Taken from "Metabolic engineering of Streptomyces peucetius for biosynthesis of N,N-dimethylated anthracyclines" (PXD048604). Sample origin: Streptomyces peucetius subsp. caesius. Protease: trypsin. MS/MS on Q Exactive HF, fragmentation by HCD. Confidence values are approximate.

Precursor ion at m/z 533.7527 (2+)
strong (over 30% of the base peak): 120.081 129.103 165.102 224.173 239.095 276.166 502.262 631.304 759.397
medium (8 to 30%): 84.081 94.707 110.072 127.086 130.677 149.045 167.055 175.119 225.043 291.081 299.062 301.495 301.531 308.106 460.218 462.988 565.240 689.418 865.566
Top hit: FC[Carbamidomethyl]KEPETR, probability 0.99
Chemical formula: C45H71N13O15S
Theoretical neutral mass: 1065.4913 Da
Precursor error: -0.5 ppm
Explained intensity: 52%
Backbone bonds with an ion: 6 of 7
Precursor neutral mass: 1065.491 Da
Residues whose order the peaks leave open: P5-E6
Explained peaks: 502.262 = y4 | 120.081 = imm(F) | 759.397 = y6 | 276.166 = y2 | 631.304 = y5 | 308.106 = b2 | 84.081 = imm(K-NH3) | 460.218 = y7 2+ | 565.240 = b4 | 175.119 = y1